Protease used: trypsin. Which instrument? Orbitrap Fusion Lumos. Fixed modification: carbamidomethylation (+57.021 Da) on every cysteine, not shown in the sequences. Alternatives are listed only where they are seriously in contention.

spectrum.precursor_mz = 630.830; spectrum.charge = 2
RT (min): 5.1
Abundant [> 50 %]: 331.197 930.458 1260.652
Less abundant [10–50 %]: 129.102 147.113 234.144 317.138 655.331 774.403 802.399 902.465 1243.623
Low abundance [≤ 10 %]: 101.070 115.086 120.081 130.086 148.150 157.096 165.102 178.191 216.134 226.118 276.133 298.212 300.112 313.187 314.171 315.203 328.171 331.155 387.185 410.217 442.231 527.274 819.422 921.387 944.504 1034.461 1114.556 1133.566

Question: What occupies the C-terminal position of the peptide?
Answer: That is lysine (K).

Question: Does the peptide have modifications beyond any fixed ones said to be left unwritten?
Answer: Modifications to report: none.

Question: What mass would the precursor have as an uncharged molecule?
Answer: By the relation M = (m/z − 1.00728) × 2, M is 1259.645 Da.

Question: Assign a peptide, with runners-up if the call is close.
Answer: CRPLQFQPSK - high, 99%

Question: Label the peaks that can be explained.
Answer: {"101.070": "immonium Q", "120.081": "immonium F", "129.102": "y1-18", "130.086": "y1-17", "147.113": "y1", "216.134": "y2-18", "226.118": "QP internal", "234.144": "y2", "276.133": "QF internal", "300.112": "b2-17", "313.187": "y3-18", "314.171": "y3-17", "317.138": "b2", "328.171": "b5^2+", "331.197": "y3", "442.231": "y4-17", "527.274": "b4", "655.331": "b5", "774.403": "a6", "802.399": "b6", "902.465": "a7", "930.458": "b7", "1260.652": "parent"}